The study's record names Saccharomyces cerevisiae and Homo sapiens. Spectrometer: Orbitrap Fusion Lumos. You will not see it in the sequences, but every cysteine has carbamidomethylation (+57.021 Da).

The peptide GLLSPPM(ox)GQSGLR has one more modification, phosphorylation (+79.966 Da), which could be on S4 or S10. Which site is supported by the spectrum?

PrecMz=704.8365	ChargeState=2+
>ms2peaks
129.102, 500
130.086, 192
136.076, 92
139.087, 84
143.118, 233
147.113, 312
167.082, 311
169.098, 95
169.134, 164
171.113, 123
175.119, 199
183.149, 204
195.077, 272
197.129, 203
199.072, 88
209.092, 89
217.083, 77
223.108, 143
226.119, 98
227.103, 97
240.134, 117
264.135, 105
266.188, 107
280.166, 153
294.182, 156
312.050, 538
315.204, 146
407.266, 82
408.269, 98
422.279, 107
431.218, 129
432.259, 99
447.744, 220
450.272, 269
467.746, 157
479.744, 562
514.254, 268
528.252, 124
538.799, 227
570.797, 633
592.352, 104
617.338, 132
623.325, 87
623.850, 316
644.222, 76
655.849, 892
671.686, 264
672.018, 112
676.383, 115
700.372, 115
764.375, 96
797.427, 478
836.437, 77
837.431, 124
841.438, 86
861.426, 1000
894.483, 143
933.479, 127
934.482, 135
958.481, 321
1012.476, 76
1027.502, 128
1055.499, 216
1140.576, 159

Checked against y9++ at 479.744, y8 at 861.426 and y9 at 958.481: S4 fits, no fit for S10. The modification resides on S4; written in full, GLLS(ph)PPM(ox)GQSGLR.

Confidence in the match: 99%
Peaks accounted for: 175.119: y1, 432.259: y4, 617.338: y6, 764.375: y7, 861.426: y8, 431.218: y8++, 958.481: y9, 479.744: y9++, 171.113: b2, 700.372: y7-CH4SO, 797.427: y8-CH4SO, 894.483: y9-CH4SO, 447.744: y9-CH4SO++, 1027.502: y10-H3PO4, 514.254: y10-H3PO4++, 1140.576: y11-H3PO4, 570.797: y11-H3PO4++, 266.188: b3-H2O, 450.272: b5-H3PO4, 143.118: a2, 655.849: p-H3PO4++